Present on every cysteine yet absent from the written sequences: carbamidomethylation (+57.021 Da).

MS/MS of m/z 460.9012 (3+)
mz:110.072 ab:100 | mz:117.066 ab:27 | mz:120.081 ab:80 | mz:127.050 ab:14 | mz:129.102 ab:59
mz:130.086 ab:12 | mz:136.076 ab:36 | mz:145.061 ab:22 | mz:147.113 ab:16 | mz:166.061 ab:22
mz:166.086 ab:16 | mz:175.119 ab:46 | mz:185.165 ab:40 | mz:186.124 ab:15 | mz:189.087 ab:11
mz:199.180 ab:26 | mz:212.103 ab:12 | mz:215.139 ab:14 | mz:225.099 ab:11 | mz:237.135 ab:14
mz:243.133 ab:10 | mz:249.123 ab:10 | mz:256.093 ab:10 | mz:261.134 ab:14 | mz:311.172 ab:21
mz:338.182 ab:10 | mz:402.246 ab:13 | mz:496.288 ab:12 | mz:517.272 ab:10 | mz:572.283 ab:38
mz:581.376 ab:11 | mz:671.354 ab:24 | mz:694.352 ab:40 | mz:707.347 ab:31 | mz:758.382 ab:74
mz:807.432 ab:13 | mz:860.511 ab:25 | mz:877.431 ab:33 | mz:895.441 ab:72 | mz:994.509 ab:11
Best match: GSELVHSVSFYR
Estimated confidence: 0.99
Mods: none | Calculated mass: 1379.6834 Da | Precursor error: -1.2 ppm | Intensity explained: 60% | Backbone bonds with an ion: 8 of 11 | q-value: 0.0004 | Order not fixed by the main ion series: G1-S2, E3-L4, S9-F10
Identified fragments: y1 = 175.12, y2 = 338.18, y4 = 572.28, y5 = 671.35, y6 = 758.38, y7 = 895.44, y8 = 994.51, b2 = 145.06, y7-H2O = 877.43, b2-H2O = 127.05, b3-H2O = 256.09, a2 = 117.07, int. EL-CO = 215.14, int. HS = 225.10, int. VH = 237.14, int. EL = 243.13, imm H = 110.07, imm F = 120.08, imm Y = 136.08

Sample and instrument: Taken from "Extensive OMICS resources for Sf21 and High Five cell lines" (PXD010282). Species listed for the study: Spodoptera frugiperda and Trichoplusia ni. Recorded for this sample: strain: Sf21; material: cells; extract: tryptic peptides, high pH reversed-phase prefractionated; method: MaxQuant Andromeda peak list, HCD FTMS. Digestion was done with trypsin. Fragments with a clear isotope pattern were recalculated as singly charged ions.